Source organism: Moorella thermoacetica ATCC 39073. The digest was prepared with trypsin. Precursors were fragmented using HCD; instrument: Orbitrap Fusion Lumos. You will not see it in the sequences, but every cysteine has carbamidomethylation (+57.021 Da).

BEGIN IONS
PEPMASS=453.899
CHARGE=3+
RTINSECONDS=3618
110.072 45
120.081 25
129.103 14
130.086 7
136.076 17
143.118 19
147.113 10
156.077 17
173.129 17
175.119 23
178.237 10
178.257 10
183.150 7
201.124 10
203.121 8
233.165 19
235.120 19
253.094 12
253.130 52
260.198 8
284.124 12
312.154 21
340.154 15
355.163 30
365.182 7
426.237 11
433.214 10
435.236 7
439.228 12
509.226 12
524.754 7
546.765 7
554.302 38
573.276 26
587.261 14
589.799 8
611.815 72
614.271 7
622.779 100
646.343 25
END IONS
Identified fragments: none made
Candidates: unassigned